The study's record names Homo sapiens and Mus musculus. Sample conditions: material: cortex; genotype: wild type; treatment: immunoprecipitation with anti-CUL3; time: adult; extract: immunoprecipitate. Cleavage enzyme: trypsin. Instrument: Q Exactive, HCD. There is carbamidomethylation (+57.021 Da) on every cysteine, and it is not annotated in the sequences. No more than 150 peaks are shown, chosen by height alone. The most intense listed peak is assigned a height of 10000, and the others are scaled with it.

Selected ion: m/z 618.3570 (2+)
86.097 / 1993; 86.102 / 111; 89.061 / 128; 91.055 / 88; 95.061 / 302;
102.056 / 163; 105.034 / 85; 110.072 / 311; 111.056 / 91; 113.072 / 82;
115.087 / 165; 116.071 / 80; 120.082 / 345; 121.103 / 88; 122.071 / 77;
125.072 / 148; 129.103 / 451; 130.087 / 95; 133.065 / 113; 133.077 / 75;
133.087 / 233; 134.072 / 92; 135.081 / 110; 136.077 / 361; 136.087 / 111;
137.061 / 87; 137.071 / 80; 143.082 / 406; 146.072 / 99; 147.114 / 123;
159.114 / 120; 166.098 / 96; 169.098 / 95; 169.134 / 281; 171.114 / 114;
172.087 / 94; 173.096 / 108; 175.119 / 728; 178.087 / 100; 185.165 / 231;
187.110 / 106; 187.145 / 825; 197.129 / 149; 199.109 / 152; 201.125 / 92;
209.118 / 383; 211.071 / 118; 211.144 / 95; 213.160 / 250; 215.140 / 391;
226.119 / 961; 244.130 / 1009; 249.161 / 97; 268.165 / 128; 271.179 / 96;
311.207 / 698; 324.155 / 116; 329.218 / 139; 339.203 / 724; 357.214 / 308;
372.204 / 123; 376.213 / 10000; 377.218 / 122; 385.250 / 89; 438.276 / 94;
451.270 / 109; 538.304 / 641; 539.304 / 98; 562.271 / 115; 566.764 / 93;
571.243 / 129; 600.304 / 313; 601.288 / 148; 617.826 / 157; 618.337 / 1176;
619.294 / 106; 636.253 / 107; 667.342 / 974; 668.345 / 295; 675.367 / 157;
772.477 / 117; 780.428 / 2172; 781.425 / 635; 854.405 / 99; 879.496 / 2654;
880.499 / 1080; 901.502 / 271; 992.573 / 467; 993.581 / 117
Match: AATIVLQ(+0.98)SYLR (tentative); else AATIVIQ(+0.98)SYLR (tentative)
The I/L forms fit the peaks equally well.
Fragment matches (first sequence):
175.119	y1
451.270	y3
538.304	y4
667.342	y5
780.428	y6
879.496	y7
992.573	y8
143.082	b2
244.130	b3
357.214	b4
271.179	y2-NH3
125.072	b2-H2O
226.119	b3-H2O
339.203	b4-H2O
438.276	b5-H2O
115.087	a2
329.218	a4
185.165	int(IV-CO)
187.145	int(TI-CO)
197.129	int(TI-H2O)
213.160	int(IV)
215.140	int(TI)
86.097	imm. L/I
136.077	imm. Y
539.304	y4 13C
668.345	y5 13C
781.425	y6 13C
880.499	y7 13C
993.581	y8 13C